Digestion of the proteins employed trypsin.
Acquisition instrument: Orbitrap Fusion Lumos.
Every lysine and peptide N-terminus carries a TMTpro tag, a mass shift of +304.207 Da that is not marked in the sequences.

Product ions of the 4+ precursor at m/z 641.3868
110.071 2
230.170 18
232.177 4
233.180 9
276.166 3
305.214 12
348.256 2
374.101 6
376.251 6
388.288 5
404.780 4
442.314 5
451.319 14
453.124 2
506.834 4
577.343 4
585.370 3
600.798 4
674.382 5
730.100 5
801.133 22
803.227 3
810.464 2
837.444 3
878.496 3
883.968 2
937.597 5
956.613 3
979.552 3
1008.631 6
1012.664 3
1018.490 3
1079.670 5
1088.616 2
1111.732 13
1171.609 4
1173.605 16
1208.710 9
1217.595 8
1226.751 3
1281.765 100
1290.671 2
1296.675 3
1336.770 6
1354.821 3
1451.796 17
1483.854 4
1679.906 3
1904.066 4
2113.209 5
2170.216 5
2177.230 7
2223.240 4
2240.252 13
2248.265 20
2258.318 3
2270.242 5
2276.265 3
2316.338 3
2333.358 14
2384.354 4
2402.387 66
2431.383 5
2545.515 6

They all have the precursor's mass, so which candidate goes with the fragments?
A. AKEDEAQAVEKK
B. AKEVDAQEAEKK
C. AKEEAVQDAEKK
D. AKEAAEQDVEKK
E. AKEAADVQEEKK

D

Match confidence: firm, 99%
Ion assignments: whole tag (305.214), a1 (348.256), b1 (376.251), b2 2+ (404.780), y2 2+ (442.314), y1 (451.319), y3 2+ (506.834), b3 (937.597), b4 (1008.631), y3 (1012.664), b5 (1079.670), y4 (1111.732), b6 (1208.710), y5 (1226.751), precursor 2+ (1281.765), b7 (1336.770), y6 (1354.821), b8 (1451.796), y7 (1483.854), b10 (1679.906)